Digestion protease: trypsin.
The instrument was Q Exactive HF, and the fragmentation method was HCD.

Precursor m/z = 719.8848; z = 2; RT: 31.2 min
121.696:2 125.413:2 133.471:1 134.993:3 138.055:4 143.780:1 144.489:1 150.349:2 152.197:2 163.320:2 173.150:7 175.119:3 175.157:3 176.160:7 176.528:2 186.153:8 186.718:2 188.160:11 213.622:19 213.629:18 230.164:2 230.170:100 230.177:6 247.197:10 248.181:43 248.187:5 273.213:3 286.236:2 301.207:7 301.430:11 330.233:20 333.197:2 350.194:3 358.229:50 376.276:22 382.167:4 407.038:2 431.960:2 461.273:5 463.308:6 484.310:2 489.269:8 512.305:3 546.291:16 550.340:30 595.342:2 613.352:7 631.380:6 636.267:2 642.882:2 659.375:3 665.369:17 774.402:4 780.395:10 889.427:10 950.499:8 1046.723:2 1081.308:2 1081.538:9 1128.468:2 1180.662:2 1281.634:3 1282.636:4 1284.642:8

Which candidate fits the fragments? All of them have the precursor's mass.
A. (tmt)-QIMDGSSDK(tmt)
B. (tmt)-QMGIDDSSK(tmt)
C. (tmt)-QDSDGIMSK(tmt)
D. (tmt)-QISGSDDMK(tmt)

Selected: B, (tmt)-QMGIDDSSK(tmt). Matched ions (b and y): 5 for A, 13 for B, 4 for C and 3 for D.

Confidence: 0.99
Annotated peaks:
| m/z | ion |
|---|---|
| 376.276 | y1+ |
| 463.308 | y2+ |
| 550.340 | y3+ |
| 665.369 | y4+ |
| 780.395 | y5+ |
| 950.499 | y7+ |
| 1081.538 | y8+ |
| 358.229 | b1+ |
| 489.269 | b2+ |
| 546.291 | b3+ |
| 659.375 | b4+ |
| 774.402 | b5+ |
| 889.427 | b6+ |
| 330.233 | a1+ |
| 461.273 | a2+ |
| 631.380 | a4+ |
| 230.170 | intact tag |